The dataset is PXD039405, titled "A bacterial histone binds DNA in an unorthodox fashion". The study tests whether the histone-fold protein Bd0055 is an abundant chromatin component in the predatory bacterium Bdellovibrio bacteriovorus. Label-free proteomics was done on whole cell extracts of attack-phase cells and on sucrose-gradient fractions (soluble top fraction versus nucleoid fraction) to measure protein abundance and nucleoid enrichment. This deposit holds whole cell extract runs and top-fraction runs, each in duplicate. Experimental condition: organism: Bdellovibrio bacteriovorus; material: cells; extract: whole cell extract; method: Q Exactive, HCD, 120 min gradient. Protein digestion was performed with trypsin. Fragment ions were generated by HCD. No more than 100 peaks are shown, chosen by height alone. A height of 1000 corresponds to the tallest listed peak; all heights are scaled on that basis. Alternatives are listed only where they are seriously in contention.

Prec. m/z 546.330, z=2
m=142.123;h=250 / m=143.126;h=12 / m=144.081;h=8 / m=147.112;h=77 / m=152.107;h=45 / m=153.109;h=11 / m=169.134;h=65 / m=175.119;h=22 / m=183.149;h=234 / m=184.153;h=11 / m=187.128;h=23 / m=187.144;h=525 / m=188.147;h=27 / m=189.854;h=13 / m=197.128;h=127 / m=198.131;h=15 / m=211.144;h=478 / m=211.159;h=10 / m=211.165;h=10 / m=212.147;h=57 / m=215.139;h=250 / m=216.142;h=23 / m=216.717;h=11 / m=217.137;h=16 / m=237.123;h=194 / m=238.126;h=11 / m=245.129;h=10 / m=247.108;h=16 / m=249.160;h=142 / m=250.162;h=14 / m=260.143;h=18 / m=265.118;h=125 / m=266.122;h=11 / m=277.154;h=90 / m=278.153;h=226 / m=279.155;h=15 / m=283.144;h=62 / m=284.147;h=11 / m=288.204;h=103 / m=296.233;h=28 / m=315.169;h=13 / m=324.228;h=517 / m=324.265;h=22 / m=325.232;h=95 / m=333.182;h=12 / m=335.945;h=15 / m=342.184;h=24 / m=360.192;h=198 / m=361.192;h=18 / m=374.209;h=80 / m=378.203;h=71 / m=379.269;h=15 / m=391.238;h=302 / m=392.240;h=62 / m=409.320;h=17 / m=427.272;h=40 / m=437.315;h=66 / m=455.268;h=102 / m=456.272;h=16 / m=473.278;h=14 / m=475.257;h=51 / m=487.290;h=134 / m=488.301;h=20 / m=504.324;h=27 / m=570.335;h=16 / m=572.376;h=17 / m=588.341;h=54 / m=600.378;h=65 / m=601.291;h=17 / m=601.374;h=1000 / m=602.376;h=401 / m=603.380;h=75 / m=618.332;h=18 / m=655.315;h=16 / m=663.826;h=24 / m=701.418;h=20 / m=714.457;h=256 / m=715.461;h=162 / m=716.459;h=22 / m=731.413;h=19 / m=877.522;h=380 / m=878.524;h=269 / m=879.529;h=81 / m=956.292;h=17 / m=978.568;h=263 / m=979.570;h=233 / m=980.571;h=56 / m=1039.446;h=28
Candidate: ITYLPIIMK - 99%
PTMs: none | Calculated mass: 1090.6460 Da | Intensity explained: 87% | Bonds covered: 8 of 8 | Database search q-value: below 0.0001 | Organism: Bdellovibrio bacteriovorus | Residues whose order the peaks leave open: none
Peaks accounted for: y1 (147.112); LP-CO internal (183.149); LP-CO internal iso1 (184.153); a2 (187.144); a2 iso1 (188.147); b2-H2O (197.128); b2-H2O iso1 (198.131); LP internal (211.144); LP internal iso1 (212.147); b2 (215.139); b2 iso1 (216.142); TY-CO internal (237.123); TY-CO internal iso1 (238.126); TY-H2O internal (247.108); YL-CO internal (249.160); YL-CO internal iso1 (250.162); y2-H2O (260.143); TY internal (265.118); TY internal iso1 (266.122); YL internal (277.154); y2 (278.153); y2 iso1 (279.155); LPI internal (324.228); LPI internal iso1 (325.232); b3-H2O (360.192); b3-H2O iso1 (361.192); y3-NH3 (374.209); b3 (378.203); y3 (391.238); y3 iso1 (392.240); LPII internal (437.315); PIIM internal (455.268); PIIM internal iso1 (456.272); b4-H2O (473.278); TYLP internal (475.257); y4-NH3 (487.290); y4 (504.324); b5 (588.341); y5 (601.374); y5 iso1 (602.376); y5 iso2 (603.380); b6 (701.418); y6 (714.457); y6 iso1 (715.461); y6 iso2 (716.459); y7 (877.522); y7 iso1 (878.524); y7 iso2 (879.529); y8 (978.568); y8 iso1 (979.570); y8 iso2 (980.571)